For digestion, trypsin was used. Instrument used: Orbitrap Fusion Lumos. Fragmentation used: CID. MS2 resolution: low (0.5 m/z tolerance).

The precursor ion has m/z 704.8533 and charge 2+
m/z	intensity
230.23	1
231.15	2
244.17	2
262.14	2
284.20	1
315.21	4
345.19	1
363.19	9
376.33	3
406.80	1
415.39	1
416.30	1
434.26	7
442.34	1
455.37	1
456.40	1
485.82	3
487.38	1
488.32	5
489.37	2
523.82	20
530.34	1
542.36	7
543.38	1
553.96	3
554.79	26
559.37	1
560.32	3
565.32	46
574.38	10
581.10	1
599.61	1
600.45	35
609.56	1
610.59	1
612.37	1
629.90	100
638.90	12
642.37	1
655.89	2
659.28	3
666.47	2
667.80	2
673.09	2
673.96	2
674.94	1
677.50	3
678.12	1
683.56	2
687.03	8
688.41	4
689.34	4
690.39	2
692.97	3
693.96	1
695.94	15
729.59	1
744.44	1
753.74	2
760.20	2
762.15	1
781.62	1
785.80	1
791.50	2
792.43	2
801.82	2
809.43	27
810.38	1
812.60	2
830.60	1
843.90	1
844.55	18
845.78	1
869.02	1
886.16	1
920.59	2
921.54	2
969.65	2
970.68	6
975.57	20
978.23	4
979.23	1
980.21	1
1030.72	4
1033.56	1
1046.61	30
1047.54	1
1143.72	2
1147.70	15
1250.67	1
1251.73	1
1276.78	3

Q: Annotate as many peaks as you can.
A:
262.14 → y2
363.19 → y3
434.26 → y4
565.32 → y5
809.43 → y7
600.45 → b3
844.55 → b5
975.57 → b6
1046.61 → b7
1147.70 → b8
1276.78 → b9
244.17 → y2-H2O
791.50 → y7-H2O
695.94 → prec-H2O 2+
810.38 → y7 M+1
1047.54 → b7 M+1

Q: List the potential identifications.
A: [TMT6plex]-QELPFMATEN
Certainty: very strong

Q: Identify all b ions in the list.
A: b3, b5, b6, b7, b8 and b9.

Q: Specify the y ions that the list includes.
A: y2, y3, y4, y5 and y7.